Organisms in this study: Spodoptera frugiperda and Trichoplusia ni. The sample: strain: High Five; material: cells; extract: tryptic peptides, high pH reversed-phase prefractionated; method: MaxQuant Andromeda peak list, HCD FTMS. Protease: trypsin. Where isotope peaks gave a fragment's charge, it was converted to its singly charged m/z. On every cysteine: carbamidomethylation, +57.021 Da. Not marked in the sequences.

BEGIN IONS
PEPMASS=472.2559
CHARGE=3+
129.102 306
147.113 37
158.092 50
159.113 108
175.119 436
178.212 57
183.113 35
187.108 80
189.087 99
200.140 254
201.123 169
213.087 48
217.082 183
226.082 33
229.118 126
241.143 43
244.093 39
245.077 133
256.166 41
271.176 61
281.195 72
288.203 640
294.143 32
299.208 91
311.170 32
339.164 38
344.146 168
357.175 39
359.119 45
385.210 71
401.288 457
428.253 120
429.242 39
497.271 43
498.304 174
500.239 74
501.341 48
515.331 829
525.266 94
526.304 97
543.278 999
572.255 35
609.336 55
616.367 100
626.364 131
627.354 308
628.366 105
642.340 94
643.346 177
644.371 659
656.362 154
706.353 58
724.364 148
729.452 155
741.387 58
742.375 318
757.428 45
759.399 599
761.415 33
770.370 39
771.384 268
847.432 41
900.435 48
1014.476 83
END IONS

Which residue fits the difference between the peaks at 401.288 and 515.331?
The residue mass of asparagine (N) is 114.043, which matches the gap of 114.043.

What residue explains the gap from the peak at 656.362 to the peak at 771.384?
The gap is 115.022, which matches aspartate (D), residue mass 115.027.

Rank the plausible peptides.
AKVEDIDENLLR [firm, 99%]

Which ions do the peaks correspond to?
158.09: y1-NH3, 175.12: y1, 183.11: b2-NH3, 200.14: b2, 201.12: int(VE-CO), 217.08: int(ED-CO), 226.08: int(EN-H2O), 229.12: int(VE), 244.09: int(EN), 245.08: int(ED), 271.18: y2-NH3, 281.20: b3-H2O, 288.20: y2, 299.21: b3, 339.16: int(ENL-H2O), 344.15: int(VED), 357.18: int(ENL), 359.12: int(DEN), 401.29: y3, 428.25: b4, 498.30: y4-NH3, 515.33: y4, 525.27: b5-H2O, 543.28: b5, 626.36: y5-H2O, 628.37: a6, 644.37: y5, 656.36: b6, 741.39: y6-H2O, 742.38: y6-NH3, 759.40: y6, 771.38: b7, 900.44: b8, 1014.48: b9

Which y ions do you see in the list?
y1, y2, y3, y4, y5 and y6.

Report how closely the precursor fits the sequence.
By calculation the m/z is 472.2561, which means an error of -0.3 ppm.

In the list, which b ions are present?
b2, b3, b4, b5, b6, b7, b8 and b9.

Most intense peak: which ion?
m/z 543.278, ion b5, the first 5 residues (AKVED), charge 1+.